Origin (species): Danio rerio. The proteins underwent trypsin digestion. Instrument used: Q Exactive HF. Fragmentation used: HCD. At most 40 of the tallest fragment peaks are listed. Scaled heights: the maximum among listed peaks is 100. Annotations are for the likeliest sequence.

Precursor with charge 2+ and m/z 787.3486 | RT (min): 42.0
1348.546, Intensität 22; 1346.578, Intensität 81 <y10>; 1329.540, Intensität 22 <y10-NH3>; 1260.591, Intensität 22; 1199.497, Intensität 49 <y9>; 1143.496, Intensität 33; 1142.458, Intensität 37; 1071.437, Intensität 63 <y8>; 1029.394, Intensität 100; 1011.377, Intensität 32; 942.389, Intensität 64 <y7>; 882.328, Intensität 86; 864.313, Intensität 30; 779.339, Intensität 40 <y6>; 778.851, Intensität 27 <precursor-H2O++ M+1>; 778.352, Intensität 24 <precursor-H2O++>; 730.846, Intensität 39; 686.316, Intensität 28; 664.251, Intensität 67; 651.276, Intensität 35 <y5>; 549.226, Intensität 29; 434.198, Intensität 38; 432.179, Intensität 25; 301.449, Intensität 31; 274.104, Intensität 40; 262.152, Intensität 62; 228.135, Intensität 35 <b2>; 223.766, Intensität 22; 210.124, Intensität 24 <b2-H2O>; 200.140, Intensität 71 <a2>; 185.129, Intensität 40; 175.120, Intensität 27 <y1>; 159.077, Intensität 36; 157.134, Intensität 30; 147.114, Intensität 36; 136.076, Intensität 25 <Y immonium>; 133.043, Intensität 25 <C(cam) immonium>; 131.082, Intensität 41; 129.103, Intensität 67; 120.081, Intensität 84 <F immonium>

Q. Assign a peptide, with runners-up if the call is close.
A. {"QVFQEYQQMC[Carbamidomethyl]GR": 0.99}

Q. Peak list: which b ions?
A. b2.

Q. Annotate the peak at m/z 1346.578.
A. The ion at m/z 1346.578 is y10, corresponding to the last 10 residues (FQEYQQMCGR), charge 1+.

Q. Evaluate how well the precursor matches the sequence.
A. The theoretical value, m/z 787.3479, yields a relative error of +0.8 ppm.

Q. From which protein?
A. Annexin (anxa11b, A0A8M1PC84), residues 373 to 384.